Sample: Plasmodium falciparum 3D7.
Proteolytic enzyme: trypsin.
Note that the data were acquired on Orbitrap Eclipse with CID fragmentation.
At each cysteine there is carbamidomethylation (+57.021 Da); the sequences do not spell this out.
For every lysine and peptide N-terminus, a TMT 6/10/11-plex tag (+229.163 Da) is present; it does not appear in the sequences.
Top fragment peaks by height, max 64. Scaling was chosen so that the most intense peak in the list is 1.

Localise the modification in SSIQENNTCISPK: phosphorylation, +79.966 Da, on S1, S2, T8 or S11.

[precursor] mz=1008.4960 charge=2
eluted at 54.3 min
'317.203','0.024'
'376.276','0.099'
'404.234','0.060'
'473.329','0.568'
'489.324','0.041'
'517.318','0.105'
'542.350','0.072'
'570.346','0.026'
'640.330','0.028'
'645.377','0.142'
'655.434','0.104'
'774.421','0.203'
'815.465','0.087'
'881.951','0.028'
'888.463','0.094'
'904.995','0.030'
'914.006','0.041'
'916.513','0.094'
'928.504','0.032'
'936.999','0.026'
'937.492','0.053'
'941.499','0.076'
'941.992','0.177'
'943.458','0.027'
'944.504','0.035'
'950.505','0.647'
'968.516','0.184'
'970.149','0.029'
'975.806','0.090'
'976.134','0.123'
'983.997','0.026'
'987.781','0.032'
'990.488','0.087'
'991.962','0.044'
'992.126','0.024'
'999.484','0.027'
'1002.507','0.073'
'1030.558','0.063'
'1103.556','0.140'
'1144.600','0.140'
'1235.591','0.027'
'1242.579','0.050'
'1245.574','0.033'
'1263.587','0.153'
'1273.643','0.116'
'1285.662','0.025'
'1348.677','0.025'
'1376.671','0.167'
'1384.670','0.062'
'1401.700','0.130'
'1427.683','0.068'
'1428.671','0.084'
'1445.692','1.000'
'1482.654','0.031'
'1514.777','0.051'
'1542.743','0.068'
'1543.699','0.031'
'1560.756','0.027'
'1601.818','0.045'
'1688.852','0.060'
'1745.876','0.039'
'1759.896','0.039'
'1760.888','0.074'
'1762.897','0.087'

The ion evidence from b8 at 1103.556, b9 at 1263.587 and b10 at 1376.671 matches a modified S11 and not a modification on T8. Checked against b5 at 774.421, b9 at 1263.587 and b10 at 1376.671: S11 fits, no fit for S2. Judged by b5 at 774.421, b9 at 1263.587 and b10 at 1376.671, the fit is to S11 and not to S1. The site is S11, and the peptide is written SSIQENNTCIS[+79.9663]PK.

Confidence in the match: 0.99
Peak annotations:
b1 317.20
y1 376.28
b2 404.23
y2 473.33
a3 489.32
b3 517.32
y3-H3PO4 542.35
y3 640.33
b4 645.38
y4-H3PO4 655.43
b5 774.42
y5-H3PO4 815.47
b6 888.46
y6-H3PO4 916.51
p-H2O 2+ 999.48
b7 1002.51
y7-H3PO4 1030.56
b8 1103.56
y8-H3PO4 1144.60
a9 1235.59
y8 1242.58
b9-H2O 1245.57
b9 1263.59
y9-H3PO4 1273.64
a10 1348.68
b10 1376.67
y10-H3PO4 1401.70
b11-H3PO4 1445.69
y10-NH3 1482.65
y11-H3PO4 1514.78
b12-H3PO4 1542.74
y12-H3PO4 1601.82